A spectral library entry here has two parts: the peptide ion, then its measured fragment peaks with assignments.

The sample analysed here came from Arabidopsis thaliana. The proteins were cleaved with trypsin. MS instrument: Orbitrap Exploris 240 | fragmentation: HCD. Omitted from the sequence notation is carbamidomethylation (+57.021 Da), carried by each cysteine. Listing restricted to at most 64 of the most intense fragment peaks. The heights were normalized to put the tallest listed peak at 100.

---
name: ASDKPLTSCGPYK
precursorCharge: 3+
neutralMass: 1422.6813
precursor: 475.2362
MZ: [110.072, 111.069, 113.071, 120.082, 127.087, 129.103, 130.087, 130.099, 131.082, 133.044, 136.077, 141.067, 147.114, 148.111, 157.134, 158.133, 159.077, 167.082, 171.076, 173.072, 173.129, 174.126, 175.090, 175.121, 185.130, 186.128, 193.111, 201.124, 205.064, 226.120, 226.583, 244.129, 294.184, 373.689, 374.191, 374.696, 407.230, 425.228, 464.253, 494.232, 516.313, 603.272, 609.335, 610.323, 611.318, 612.328, 624.291, 635.317, 636.321, 637.314, 644.374, 674.380, 676.837, 680.339, 711.313, 746.369, 747.373, 748.376, 750.375, 764.385, 765.361, 812.370, 836.395, 1022.501]
h: [29, 6, 9, 5, 17, 100, 32, 8, 29, 8, 23, 5, 49, 7, 44, 10, 14, 5, 5, 5, 46, 31, 10, 14, 14, 5, 6, 10, 17, 12, 12, 5, 6, 7, 12, 29, 5, 4, 12, 8, 4, 4, 5, 5, 7, 10, 9, 5, 12, 9, 29, 10, 7, 8, 23, 14, 18, 23, 6, 9, 16, 15, 16, 34]
ion: [null, null, null, null, null, "y1-H2O", "y1-NH3", null, "a2", "C(cam) immonium", "Y immonium", "b2-H2O", "y1", null, null, null, "b2", null, null, null, null, null, null, null, null, null, null, null, null, null, null, null, null, null, null, null, "y3", null, "y4", null, null, null, null, null, null, "b6", "y5", null, null, null, null, null, "y12^2+", null, "y6", null, null, null, null, null, null, "y7", null, "y9"]
Assignment confidence: confident, 99%

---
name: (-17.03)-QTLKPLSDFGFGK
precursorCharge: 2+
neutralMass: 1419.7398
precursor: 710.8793
MZ: [110.071, 120.081, 121.077, 129.103, 130.088, 136.076, 143.118, 147.113, 158.096, 173.129, 175.072, 175.120, 183.151, 186.124, 199.181, 201.123, 203.119, 204.138, 211.144, 217.137, 226.583, 233.165, 234.163, 235.108, 242.187, 251.123, 251.152, 263.102, 267.149, 275.173, 279.117, 320.126, 351.202, 386.216, 408.223, 410.172, 413.202, 548.294, 555.294, 617.293, 655.412, 670.321, 682.329, 693.378, 701.306, 702.300, 757.354, 770.448, 771.439, 787.410, 821.411, 866.456, 869.394, 870.425, 925.428, 936.418, 937.403, 949.481, 967.491, 993.516, 1064.561, 1096.551, 1097.542, 1157.499]
h: [10, 71, 5, 100, 5, 15, 3, 7, 3, 3, 2, 10, 5, 3, 4, 2, 21, 9, 3, 3, 4, 2, 3, 9, 7, 15, 3, 6, 11, 3, 3, 5, 3, 6, 4, 2, 3, 3, 8, 3, 9, 2, 3, 4, 4, 7, 6, 7, 3, 3, 3, 4, 3, 3, 3, 5, 8, 6, 47, 3, 4, 4, 4, 3]
ion: [null, "F immonium", null, "y1-H2O", "y1-NH3", null, null, "y1", null, null, null, null, null, "y2-H2O", null, null, null, "y2", null, null, null, null, null, null, null, null, null, null, null, null, null, "int DFG", "y3", null, "y4", null, "int PLSD", "y10^2+", "y5", "int PLSDFG", null, "y6", null, null, null, null, "y7", null, null, null, null, "b8", null, "y8", null, null, null, "y9-H2O", "y9", null, null, null, null, null]
Assignment confidence: confident, 99%

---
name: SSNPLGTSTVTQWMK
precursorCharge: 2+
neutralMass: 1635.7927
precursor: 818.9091
MZ: [110.072, 120.081, 121.078, 129.066, 129.103, 130.087, 136.076, 147.113, 159.092, 171.114, 175.120, 183.150, 185.094, 187.145, 201.088, 211.145, 212.104, 213.088, 226.119, 226.575, 226.606, 230.115, 240.100, 249.124, 268.168, 269.127, 279.099, 289.117, 299.140, 300.161, 312.156, 386.166, 461.248, 464.230, 517.268, 556.277, 591.862, 666.347, 675.353, 693.345, 694.338, 732.376, 775.385, 777.395, 778.389, 788.383, 792.402, 802.429, 811.425, 893.460, 894.455, 980.500, 981.490, 1033.526, 1034.553, 1081.524, 1082.549, 1121.557, 1138.562, 1139.563, 1182.725, 1252.639, 1325.641, 1349.712]
h: [20, 100, 21, 12, 66, 20, 92, 39, 25, 16, 35, 55, 16, 15, 19, 28, 20, 26, 13, 29, 25, 18, 12, 13, 12, 12, 25, 15, 12, 11, 12, 15, 14, 24, 12, 12, 52, 11, 38, 24, 20, 19, 13, 12, 20, 12, 15, 25, 12, 13, 16, 12, 27, 41, 20, 12, 27, 12, 28, 85, 53, 25, 25, 23]
ion: [null, null, null, null, "y1-H2O", "y1-NH3", null, "y1", "W immonium", null, null, null, null, null, null, null, null, null, null, null, null, null, null, null, null, null, null, "b3", null, null, null, "b4", null, "y3", null, "b6", null, "y12-NH3^2+", null, "y5", null, null, "y14^2+", null, null, null, "y6", null, null, "y7", null, "y8", null, null, null, "y9", null, null, "y10", null, null, null, null, null]
Assignment confidence: confident, 99%